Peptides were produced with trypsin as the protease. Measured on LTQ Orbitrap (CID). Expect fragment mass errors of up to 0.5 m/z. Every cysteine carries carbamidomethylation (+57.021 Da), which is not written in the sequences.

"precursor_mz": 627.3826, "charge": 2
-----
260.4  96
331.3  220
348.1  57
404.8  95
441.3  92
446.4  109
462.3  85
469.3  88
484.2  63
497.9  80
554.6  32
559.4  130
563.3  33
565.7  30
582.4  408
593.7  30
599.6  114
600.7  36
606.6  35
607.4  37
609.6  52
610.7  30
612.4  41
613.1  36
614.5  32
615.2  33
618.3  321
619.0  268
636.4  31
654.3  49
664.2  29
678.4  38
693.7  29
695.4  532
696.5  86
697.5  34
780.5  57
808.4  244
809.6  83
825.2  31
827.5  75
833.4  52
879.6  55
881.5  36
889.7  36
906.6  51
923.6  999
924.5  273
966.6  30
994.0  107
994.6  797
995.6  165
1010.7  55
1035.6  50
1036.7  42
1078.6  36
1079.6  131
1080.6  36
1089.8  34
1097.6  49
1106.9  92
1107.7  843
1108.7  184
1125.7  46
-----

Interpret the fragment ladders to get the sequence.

At charge 2+, a precursor m/z of 627.3826 gives a neutral mass of 1252.751 Da.

For the y series, read from the C-terminus and start from water plus a proton (19.018):
y2 260.4: +241.4 = a gap that may be K/Q + L/I (this step gives no order)
y3 331.3: +70.9 = A
y4 446.4: +115.1 = D
y5 559.4: +113.0 = L/I
y(n) 1010.7: +451.3 = residues left unassigned
From the final y ion to the full peptide (MH+): 243.1 = a gap that may be D + K/Q, or E + N, or G + W, or R + S (this step gives no order)

b fragments, read from the N-terminus, starting with one proton (1.007):
b(n) 469.3: +468.3 = residues left unassigned
b(n) 582.4: +113.1 = L/I
b(n) 695.4: +113.0 = L/I
b(n) 808.4: +113.0 = L/I
b(n) 923.6: +115.2 = D
b(n) 994.6: +71.0 = A
b(n) 1107.7: +113.1 = L/I
Whole peptide (MH+, less water) minus the last b ion: 128.0 = K/Q

Across the two ladders, b 469.3 to the complement of y 1010.7: 225.2 = a gap that may be K/Q + P (this step gives no order)

Reading, N- to C-terminus: [gap 243.1][gap 225.2]LLLDAL(K/Q) (unresolved stretches are given as masses). Any L could be I.

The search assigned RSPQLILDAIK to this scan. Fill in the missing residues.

243.1 = RS (calculated 243.133)
225.2 = PQ (calculated 225.111)
Its calculated mass is 1252.750 Da, and the precursor gives 1252.751.

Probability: 0.99
Labelled peaks:
m/z 260.4: y2
m/z 331.3: y3
m/z 404.8: b7++
m/z 441.3: a4
m/z 446.4: y4
m/z 462.3: b8++
m/z 469.3: b4
m/z 497.9: b9++
m/z 559.4: y5
m/z 582.4: b5
m/z 618.3: precursor-H2O++
m/z 678.4: b6-NH3
m/z 695.4: b6
m/z 696.5: b6 M+1
m/z 780.5: a7
m/z 808.4: b7
m/z 809.6: b7 M+1
m/z 906.6: b8-NH3
m/z 923.6: b8
m/z 924.5: b8 M+1
m/z 966.6: a9
m/z 994.6: b9
m/z 995.6: b9 M+1
m/z 1010.7: y9
m/z 1079.6: y10-H2O or a10
m/z 1107.7: b10
m/z 1108.7: b10 M+1